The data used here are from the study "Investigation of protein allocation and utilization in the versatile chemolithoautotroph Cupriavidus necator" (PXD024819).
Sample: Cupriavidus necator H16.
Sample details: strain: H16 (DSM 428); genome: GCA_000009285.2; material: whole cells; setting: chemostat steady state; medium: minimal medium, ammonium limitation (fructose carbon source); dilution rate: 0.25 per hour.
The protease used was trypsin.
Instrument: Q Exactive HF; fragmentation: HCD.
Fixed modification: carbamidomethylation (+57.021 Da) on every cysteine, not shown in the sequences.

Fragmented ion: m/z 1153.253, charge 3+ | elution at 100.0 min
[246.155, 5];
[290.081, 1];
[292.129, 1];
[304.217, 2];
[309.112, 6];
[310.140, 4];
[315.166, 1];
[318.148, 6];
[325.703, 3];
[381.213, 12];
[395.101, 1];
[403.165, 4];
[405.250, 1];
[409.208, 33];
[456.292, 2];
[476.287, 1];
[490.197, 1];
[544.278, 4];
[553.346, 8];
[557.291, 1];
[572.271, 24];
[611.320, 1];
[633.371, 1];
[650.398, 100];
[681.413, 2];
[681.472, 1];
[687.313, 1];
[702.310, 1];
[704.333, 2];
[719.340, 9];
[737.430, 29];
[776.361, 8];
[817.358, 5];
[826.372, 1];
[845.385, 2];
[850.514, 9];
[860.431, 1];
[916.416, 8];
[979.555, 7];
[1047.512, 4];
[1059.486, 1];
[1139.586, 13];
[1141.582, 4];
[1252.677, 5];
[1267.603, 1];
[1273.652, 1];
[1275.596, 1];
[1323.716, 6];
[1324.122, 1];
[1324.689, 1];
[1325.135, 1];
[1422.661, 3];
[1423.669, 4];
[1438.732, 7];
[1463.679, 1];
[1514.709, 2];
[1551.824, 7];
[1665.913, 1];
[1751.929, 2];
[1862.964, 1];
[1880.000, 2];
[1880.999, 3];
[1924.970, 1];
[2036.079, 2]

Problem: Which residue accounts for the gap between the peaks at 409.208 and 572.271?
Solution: Measured gap 163.063 versus residue mass 163.063: a match to tyrosine (Y).

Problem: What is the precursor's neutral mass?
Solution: From (m/z − 1.00728) × 3 we get 3456.737 Da.

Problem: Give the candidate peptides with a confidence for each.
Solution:
* [-17.0265]-QTPVYFGSAINNFGVQSLLDALCELSPPPLAR (secure)

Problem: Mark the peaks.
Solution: 650.398 y6, 409.208 b4, 737.430 y7, 572.271 b5, 1139.586 y10, 381.213 a4, 850.514 y8, 719.340 b6, 916.416 b9-H2O, 776.361 b7, 553.346 y5, 1551.824 y14, 1438.732 y13, 979.555 y9, 1323.716 y12, 246.155 y2, 1252.677 y11, 544.278 a5, 310.140 b3, 403.165 internal LCE, 1423.669 b13 isotope, 1047.512 b10, 325.703 y6²⁺, 1880.999 y17 isotope, 1422.661 b13, 2036.079 y19, 1751.929 y16, 1880.000 y17, 456.292 y4, 845.385 b8-H2O, 290.081 internal CE, 292.129 b3-H2O, 490.197 internal CELS, 1862.964 y17-NH3, 633.371 y6-NH3, 702.310 b6-NH3, 476.287 internal PPPLA, 1275.596 b12, 315.166 internal VQS, 405.250 internal PPPL

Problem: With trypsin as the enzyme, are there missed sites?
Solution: No.

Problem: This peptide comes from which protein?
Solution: Peptide chain release factor 3 (prfC, Q0JY21), residues 255 to 286.